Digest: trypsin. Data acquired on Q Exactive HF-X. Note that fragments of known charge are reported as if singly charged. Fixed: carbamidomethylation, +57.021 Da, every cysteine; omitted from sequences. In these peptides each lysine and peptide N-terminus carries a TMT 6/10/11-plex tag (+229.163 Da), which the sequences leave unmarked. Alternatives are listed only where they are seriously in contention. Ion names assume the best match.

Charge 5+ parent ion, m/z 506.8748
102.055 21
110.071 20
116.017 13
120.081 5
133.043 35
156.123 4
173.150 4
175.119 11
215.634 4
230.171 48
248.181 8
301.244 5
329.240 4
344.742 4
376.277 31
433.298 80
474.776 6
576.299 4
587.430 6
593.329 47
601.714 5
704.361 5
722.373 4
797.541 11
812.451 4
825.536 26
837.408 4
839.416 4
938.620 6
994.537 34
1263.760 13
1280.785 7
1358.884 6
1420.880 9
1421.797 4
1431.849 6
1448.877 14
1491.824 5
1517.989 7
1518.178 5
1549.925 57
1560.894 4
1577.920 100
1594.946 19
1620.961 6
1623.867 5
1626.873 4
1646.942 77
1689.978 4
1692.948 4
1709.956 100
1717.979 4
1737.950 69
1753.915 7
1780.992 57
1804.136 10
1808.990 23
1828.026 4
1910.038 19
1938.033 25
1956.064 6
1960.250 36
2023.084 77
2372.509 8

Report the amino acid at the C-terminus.
Lysine [K].

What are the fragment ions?
376.277,y1
433.298,y2
593.329,y3
722.373,y4
587.430,b1
344.742,b2^2+
825.536,b3
938.620,b4
1280.785,b7
1448.877,b9
1577.920,b10
1737.950,b11
1808.990,b12
1938.033,b13
576.299,y3-17
704.361,y4-18
1263.760,b7-17
1431.849,b9-17
1560.894,b10-17
797.541,a3
1420.880,a9
1549.925,a10
1709.956,a11
1780.992,a12
1910.038,a13
102.055,imm(E)
110.071,imm(H)
133.043,imm(C(cam))
230.171,cleaved tag

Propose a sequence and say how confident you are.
{"KTHLGERPAECAECGK": "99%"}